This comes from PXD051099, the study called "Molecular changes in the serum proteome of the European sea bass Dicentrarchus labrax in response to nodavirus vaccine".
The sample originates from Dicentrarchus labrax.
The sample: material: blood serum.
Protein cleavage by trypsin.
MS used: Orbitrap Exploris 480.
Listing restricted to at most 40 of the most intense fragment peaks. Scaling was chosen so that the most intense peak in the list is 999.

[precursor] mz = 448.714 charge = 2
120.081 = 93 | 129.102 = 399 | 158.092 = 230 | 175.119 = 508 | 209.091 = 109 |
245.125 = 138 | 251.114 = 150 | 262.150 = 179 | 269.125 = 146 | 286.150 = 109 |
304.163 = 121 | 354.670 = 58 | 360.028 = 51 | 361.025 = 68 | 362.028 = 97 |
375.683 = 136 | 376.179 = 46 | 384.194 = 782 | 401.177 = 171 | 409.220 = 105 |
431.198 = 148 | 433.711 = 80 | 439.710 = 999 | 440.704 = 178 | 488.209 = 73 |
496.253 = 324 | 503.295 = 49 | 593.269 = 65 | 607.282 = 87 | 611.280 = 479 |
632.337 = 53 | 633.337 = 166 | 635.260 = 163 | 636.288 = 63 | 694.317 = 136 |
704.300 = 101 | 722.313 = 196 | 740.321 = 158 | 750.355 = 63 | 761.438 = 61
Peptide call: ERDSFSR
Posterior probability: 99%
Modified residues: none | Chemical formula: C36H57N13O14 | Share of listed intensity explained: 69% | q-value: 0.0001 | Observed mass: 895.413 Da | Order not fixed by the main ion series: none
Annotated peaks:
120.08	Imm-F
158.09	y1-NH3+
175.12	y1+
245.13	y2-NH3+
262.15	y2+
269.13	b2-NH3+
286.15	b2+
375.68	y6-NH3++
384.19	y6++
401.18	b3+
409.22	y3+
439.71	precursor-H2O++
488.21	b4+
496.25	y4+
593.27	y5-H2O+
611.28	y5+
694.32	a6+
704.30	b6-H2O+
722.31	b6+
750.36	y6-NH3+